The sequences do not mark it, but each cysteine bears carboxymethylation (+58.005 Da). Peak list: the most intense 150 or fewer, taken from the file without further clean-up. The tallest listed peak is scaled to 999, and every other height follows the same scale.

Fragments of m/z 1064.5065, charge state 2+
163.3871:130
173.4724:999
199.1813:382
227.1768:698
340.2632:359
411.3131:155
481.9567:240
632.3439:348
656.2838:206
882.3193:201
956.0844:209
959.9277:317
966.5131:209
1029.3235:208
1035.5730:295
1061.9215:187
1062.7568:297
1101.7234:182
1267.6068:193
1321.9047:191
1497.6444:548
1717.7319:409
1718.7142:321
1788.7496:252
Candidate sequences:
* LLLAGYDDFNCNVWDALK | strong, 90%
Mods: only the fixed ones; Elemental formula: C97H142N22O30S; Error: +0.1 ppm; Matched intensity: 40%; Species: Mus musculus; Observed mass: 2126.998 Da; Stretches of unproven order: G5-Y6, D7-V13, W14-K18
What each peak is: 227.1768 [b2]; 1497.6444 [y12]; 1717.7319 [y14]; 199.1813 [a2]; 340.2632 [b3]; 632.3439 [y5]; 1788.7496 [y15]

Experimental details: The sample is from Mus musculus. Sorted naive CD4+ T cells lysed in RIPA, run into a stacking gel band, reduced, alkylated, trypsin digested; nanoLC (C18, 3 h gradient) on Orbitrap Fusion, HCD. Conditions of this sample: material: CD4+ T cells. Enzyme used for proteolysis: trypsin. Which instrument? Orbitrap Fusion.